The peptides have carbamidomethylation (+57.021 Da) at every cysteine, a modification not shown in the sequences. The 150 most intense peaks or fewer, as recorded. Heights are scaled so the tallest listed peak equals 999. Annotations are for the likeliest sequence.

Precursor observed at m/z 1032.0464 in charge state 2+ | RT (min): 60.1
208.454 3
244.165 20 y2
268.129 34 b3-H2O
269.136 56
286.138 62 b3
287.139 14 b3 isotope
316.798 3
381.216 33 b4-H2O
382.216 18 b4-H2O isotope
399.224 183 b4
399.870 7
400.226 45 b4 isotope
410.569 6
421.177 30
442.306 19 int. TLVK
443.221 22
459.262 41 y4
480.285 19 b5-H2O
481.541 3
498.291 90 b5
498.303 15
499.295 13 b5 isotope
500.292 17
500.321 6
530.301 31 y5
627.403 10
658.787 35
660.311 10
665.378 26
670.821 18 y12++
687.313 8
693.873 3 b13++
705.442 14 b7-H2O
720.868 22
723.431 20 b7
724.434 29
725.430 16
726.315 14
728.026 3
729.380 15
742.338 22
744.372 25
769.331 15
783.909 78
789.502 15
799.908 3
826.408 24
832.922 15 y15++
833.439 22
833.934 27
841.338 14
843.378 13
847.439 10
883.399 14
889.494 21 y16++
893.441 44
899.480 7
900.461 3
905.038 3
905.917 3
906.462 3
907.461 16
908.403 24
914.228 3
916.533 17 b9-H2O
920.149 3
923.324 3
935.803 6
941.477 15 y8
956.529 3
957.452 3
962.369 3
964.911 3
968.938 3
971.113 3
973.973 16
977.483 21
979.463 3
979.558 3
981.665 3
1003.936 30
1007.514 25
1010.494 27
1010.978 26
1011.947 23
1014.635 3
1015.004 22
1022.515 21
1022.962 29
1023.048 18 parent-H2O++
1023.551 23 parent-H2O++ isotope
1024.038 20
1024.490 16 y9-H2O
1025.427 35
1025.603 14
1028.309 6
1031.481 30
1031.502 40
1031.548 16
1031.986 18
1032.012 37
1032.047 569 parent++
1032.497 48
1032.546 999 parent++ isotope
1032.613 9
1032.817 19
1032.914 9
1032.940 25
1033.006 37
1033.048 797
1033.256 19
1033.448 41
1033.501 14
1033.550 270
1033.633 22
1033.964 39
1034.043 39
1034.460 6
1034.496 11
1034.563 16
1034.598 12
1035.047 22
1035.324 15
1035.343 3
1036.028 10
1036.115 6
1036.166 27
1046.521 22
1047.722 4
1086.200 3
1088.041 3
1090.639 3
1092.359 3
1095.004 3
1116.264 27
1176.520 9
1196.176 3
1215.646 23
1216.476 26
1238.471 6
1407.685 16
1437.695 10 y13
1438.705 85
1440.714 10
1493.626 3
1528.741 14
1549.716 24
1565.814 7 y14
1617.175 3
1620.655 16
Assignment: [Acetyl]-AATLVKPPNSTYTFASQPK, 99%
Chemical formula: C94H147N23O29; Calculated monoisotopic mass: 2062.0735 Da; Precursor error: +2.3 ppm; Share of listed intensity explained: 44%; Bonds covered: 10 of 18; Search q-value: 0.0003; Measured neutral mass: 2062.078 Da

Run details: The biological source of the sample is Adineta vaga. Sample conditions: material: whole animal soluble protein extract. Digestion: trypsin. The peptides were measured on timsTOF Pro.